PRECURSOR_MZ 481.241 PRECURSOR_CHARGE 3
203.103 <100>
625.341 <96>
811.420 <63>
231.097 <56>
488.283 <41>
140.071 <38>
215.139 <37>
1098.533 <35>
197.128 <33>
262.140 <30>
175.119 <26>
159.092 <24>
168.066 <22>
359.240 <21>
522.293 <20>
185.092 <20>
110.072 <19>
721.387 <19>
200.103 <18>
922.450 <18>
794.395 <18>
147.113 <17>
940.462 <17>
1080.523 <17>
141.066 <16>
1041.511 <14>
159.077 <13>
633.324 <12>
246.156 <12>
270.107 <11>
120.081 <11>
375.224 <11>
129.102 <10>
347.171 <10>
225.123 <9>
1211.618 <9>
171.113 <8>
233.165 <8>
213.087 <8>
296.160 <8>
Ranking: {"TELGTEWHEIAR": "99%"}
PTMs: none; Bond coverage: 10 of 11
Annotation:
203.103: a2
625.341: y5
811.420: y6
231.097: b2
488.283: y4
1098.533: y9
175.119: y1
159.092: imm W
359.240: y3
110.072: imm H
922.450: y7-18
794.395: y6-17
940.462: y7
1080.523: y9-18
141.066: int(GT-18)
1041.511: y8
159.077: int(GT)
246.156: y2
1211.618: y10
171.113: int(LG)
213.087: b2-18

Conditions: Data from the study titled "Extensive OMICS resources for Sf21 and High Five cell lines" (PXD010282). Species in the dataset: Spodoptera frugiperda and Trichoplusia ni. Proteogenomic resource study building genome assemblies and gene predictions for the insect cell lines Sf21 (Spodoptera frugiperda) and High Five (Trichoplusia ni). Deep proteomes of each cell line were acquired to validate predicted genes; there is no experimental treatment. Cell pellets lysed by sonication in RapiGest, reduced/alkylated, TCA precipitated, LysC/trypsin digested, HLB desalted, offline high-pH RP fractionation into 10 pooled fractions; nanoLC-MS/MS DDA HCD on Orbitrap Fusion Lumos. Sample details: strain: Sf21; material: cells; extract: tryptic peptides, high pH reversed-phase prefractionated; method: MaxQuant Andromeda peak list, HCD FTMS. Cleavage enzyme: trypsin. The software merged each recognised isotope cluster into one peak at charge 1.